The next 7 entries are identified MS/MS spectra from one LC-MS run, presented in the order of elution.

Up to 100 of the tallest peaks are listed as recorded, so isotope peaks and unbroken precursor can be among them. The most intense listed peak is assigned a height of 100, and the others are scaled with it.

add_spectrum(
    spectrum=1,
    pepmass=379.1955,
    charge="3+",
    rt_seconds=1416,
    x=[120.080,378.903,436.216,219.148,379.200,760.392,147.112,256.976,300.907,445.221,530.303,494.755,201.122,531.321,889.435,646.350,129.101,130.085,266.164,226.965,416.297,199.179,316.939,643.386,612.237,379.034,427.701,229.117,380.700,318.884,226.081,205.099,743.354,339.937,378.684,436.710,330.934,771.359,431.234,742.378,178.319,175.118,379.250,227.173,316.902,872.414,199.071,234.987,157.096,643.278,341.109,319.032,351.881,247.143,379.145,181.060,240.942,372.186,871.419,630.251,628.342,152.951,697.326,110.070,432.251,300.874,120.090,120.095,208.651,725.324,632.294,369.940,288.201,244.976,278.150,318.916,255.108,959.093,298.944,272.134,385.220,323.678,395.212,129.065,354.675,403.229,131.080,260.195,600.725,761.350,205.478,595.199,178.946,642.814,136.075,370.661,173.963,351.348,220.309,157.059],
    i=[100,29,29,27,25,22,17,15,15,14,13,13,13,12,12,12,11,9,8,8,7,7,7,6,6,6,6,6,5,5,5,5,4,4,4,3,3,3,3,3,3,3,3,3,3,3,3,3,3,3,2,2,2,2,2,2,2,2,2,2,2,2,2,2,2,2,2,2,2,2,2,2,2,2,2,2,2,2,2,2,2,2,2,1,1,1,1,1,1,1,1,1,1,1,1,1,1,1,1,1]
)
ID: FVENDDRIK (99%)
Matched intensity: 54%
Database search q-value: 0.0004
Explained peaks: immonium F = 120.080; y1-H2O = 129.101; y1-NH3 = 130.085; y1 = 147.112; int. VE-CO = 201.122; y3^2+ = 208.651; a2 = 219.148; int. VE = 229.117; b2 = 247.143; y2 = 260.195; y4^2+ = 266.164; int. DR = 272.134; y5^2+ = 323.678; y6-NH3^2+ = 372.186; int. DRI = 385.220; y3 = 416.297; y7-H2O^2+ = 436.216; y7-NH3^2+ = 436.710; y7^2+ = 445.221; y8^2+ = 494.755; y4 = 531.321; y5-H2O = 628.342; y5 = 646.350; y6-H2O = 742.378; y6 = 760.392; y7-H2O = 871.419; y7-NH3 = 872.414; y7 = 889.435

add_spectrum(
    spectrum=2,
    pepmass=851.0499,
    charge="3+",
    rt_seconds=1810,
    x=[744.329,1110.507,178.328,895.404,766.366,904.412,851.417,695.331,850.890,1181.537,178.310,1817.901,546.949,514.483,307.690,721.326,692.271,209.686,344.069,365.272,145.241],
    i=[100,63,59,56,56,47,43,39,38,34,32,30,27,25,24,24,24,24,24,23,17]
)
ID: TGERDGQPGWGTQASQEASTSGTSR (90%)
Matched intensity: 52%
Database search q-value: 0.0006
Explained peaks: y7 = 695.331; b14^2+ = 721.326; b7 = 744.329; y8 = 766.366; y9 = 895.404; y18^2+ = 904.412; y11 = 1110.507; y12 = 1181.537

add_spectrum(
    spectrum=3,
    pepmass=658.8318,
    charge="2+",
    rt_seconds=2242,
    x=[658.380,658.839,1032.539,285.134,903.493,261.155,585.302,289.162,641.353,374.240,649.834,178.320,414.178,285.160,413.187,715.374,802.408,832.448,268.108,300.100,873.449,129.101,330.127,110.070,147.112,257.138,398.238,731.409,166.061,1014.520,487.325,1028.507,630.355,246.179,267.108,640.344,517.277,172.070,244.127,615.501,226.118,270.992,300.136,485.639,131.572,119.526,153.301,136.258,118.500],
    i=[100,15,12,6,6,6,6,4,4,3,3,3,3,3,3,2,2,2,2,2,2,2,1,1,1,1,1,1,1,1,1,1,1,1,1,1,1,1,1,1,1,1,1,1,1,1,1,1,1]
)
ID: FHEATTLIDNR (99%)
Matched intensity: 31%
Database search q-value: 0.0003
Explained peaks: immonium H = 110.070; a2 = 257.138; int. HE = 267.108; b2 = 285.134; y2 = 289.162; b3 = 414.178; y4 = 517.277; y10^2+ = 585.302; y5 = 630.355; p-H2O^2+ = 649.834; p^2+ = 658.839; y6 = 731.409; y7 = 832.448; y8 = 903.493; y9-H2O = 1014.520; b9 = 1028.507; y9 = 1032.539

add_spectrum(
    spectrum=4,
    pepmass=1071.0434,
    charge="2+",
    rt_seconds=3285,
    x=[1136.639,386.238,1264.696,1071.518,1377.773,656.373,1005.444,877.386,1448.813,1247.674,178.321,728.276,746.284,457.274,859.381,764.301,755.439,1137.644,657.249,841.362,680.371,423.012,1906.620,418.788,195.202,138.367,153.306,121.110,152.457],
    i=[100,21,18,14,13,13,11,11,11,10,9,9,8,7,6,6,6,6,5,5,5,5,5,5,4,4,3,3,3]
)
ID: SDGSTSSAALQPNGLVGAAAPAAK (90%)
Matched intensity: 76%
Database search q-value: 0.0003
Protein's organism: Rhodotorula toruloides
Explained peaks: y4 = 386.238; y5 = 457.274; y8 = 656.373; b9-H2O = 746.284; y9 = 755.439; b9 = 764.301; b10-H2O = 859.381; b10 = 877.386; b11 = 1005.444; y13 = 1136.639; y13 iso1 = 1137.644; y14-NH3 = 1247.674; y14 = 1264.696; y15 = 1377.773; y16 = 1448.813

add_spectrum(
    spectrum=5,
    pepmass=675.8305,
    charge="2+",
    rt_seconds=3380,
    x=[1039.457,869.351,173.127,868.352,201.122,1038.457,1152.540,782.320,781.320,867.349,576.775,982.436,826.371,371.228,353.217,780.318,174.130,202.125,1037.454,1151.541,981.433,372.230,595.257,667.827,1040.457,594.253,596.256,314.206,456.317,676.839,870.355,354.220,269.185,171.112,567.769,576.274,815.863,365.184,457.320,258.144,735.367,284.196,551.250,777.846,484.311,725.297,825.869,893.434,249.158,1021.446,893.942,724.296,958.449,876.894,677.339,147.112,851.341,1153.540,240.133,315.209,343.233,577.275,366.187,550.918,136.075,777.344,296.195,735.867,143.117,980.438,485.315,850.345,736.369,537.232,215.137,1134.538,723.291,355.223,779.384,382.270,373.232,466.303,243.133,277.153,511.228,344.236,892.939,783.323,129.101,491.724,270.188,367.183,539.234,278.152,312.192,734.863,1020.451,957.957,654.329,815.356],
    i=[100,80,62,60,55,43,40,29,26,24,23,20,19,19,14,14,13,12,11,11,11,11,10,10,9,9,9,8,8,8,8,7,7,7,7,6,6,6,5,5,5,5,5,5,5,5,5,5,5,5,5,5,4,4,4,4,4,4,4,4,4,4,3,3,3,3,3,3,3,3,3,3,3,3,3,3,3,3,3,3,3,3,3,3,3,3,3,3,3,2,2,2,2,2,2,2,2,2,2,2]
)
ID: SLLGLSGEGGDSMK (99%)
Matched intensity: 31%
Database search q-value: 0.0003
Explained peaks: y1-H2O = 129.101; y1 = 147.112; a2 = 173.127; a2 iso1 = 174.130; b2 = 201.122; b2 iso1 = 202.125; int. GLS-H2O = 240.133; int. GLS = 258.144; y2 = 278.152; int. LLG = 284.196; b3-H2O = 296.195; b3 = 314.206; b3 iso1 = 315.209; a4 = 343.233; b4-H2O = 353.217; b4-H2O iso1 = 354.220; b4-H2O iso2 = 355.223; y3 = 365.184; b4 = 371.228; a5 = 456.317; a5 iso1 = 457.320; b5-H2O = 466.303; b5 = 484.311; b5 iso1 = 485.315; y5 = 537.232; y6 = 594.253; y7 = 723.291; y8 = 780.318; y9 = 867.349; y10 = 980.438; y11 = 1037.454

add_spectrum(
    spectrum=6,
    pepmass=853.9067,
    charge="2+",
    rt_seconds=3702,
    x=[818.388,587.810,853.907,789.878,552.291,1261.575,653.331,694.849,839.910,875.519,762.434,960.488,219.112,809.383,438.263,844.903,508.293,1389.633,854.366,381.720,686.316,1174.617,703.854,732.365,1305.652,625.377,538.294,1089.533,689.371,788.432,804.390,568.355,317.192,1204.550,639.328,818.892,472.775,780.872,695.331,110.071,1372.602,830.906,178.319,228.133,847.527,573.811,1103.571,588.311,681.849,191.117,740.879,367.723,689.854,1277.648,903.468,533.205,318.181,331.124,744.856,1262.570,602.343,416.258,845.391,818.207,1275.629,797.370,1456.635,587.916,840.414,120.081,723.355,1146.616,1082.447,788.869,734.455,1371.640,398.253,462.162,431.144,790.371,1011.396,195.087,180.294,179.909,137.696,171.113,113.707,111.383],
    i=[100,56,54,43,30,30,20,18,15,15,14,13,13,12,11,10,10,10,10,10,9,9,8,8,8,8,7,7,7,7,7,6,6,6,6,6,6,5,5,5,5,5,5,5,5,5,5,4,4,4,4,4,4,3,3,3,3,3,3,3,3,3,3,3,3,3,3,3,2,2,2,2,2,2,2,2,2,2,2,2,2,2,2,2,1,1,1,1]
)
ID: FAVQGDEGDVSWVAAR (99%)
Matched intensity: 28%
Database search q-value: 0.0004
Explained peaks: immonium F = 120.081; a2 = 191.117; b2 = 219.112; y3 = 317.192; b3 = 318.181; y4-H2O = 398.253; y4 = 416.258; y5 = 602.343; y13-H2O^2+ = 686.316; y6 = 689.371; y13^2+ = 695.331; y14^2+ = 744.856; y7 = 788.432; p-H2O^2+ = 844.903; p-NH3^2+ = 845.391; p^2+ = 853.907; y8 = 903.468; y9 = 960.488; y10 = 1089.533; y11 = 1204.550; y12 = 1261.575; y12 iso1 = 1262.570; y13-H2O = 1371.640; b13-H2O = 1372.602; y13 = 1389.633

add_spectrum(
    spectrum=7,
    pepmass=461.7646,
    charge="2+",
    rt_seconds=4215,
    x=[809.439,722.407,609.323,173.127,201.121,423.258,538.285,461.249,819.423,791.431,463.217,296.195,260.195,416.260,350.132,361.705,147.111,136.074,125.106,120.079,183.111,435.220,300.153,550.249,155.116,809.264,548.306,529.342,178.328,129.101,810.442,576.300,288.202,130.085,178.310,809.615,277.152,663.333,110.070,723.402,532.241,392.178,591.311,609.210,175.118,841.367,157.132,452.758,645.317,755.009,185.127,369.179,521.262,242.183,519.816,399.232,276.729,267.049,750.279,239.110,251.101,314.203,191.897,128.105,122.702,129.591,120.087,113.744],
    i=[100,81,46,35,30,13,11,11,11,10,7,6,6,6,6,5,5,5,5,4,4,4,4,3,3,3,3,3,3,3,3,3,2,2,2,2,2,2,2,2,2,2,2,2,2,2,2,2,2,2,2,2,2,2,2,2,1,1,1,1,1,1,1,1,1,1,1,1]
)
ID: LSLADYLK (99%)
Matched intensity: 80%
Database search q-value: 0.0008
Explained peaks: y1-H2O = 129.101; y1-NH3 = 130.085; immonium Y = 136.074; y1 = 147.111; int. LA-CO = 157.132; a2 = 173.127; b2-H2O = 183.111; int. LA = 185.127; b2 = 201.121; y2 = 260.195; int. YL = 277.152; b3-H2O = 296.195; int. LAD = 300.153; b3 = 314.203; int. ADY = 350.132; y6^2+ = 361.705; int. DYL = 392.178; y3 = 423.258; p-H2O^2+ = 452.758; int. LADY = 463.217; y4-NH3 = 521.262; y4 = 538.285; y5-H2O = 591.311; y5 = 609.323; b6-H2O = 645.317; b6 = 663.333; y6 = 722.407; y7-H2O = 791.431; y7 = 809.439; y7 iso1 = 810.442

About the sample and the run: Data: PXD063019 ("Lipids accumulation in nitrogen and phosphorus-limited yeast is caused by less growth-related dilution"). The study covers Yarrowia lipolytica and Rhodotorula toruloides. Sample conditions: strain: IFO0880; material: cells; method: label-free data-dependent acquisition, Orbitrap Fusion Lumos. Cleavage enzyme: trypsin. Frag. method: HCD.